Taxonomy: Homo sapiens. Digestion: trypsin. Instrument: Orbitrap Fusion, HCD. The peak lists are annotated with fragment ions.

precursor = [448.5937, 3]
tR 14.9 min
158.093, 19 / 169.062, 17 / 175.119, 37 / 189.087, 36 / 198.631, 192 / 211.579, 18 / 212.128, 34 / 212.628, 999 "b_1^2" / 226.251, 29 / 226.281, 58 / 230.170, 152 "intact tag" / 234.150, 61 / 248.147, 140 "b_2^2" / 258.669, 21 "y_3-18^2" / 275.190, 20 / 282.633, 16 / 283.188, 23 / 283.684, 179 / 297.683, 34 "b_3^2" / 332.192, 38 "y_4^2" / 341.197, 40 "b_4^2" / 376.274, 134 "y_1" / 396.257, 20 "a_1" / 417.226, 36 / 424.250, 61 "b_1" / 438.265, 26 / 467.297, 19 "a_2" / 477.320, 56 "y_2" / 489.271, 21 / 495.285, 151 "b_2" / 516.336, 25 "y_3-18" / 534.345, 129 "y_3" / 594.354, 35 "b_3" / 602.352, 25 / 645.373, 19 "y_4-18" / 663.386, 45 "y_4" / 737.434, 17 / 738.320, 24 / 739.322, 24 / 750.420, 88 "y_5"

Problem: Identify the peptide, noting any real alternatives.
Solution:
1. (+229.16)-H(+57.02)AVSEGTK(+229.16) 90%

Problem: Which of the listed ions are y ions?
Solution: y1, y2, y3, y4 and y5.